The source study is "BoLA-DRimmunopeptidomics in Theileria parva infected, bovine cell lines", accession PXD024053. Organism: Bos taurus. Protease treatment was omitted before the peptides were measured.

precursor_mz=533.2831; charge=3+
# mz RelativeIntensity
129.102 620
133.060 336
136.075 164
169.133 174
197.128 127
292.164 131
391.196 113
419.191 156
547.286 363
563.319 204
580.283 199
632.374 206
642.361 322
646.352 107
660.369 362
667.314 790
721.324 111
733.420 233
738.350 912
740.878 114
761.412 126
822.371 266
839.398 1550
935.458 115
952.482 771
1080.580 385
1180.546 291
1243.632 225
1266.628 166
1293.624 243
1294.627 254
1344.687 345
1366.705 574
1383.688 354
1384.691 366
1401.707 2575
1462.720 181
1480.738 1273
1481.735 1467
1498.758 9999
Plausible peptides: {"VPGTYKITASARGYN": "99%"}
Molecular formula: C71H112N20O22
Monoisotopic mass: 1596.8260 Da
Error: +0.9 ppm
Bond coverage: 11 of 14
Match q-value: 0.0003
Protein: Carboxypeptidase D (CPD, E1BLR9)
Protein positions: 835-849
Observed mass: 1596.827 Da
Order taken from the database: A11-Y14
What each peak is:
mz,ion
133.060,y1
136.075,imm(Y)
169.133,a2
197.128,b2
292.164,internal-YK
419.191,internal-PGTY
547.286,internal-PGTYK
580.283,y5
646.352,b6
660.369,internal-PGTYKI
667.314,y6
721.324,y7-NH3
738.350,y7
740.878,y14-H2O++
822.371,y8-NH3
839.398,y8
935.458,y9-NH3
952.482,y9
1080.580,y10
1243.632,y11
1344.687,y12
1383.688,y13-H2O
1384.691,y13-NH3
1401.707,y13
1480.738,y14-H2O
1481.735,y14-NH3
1498.758,y14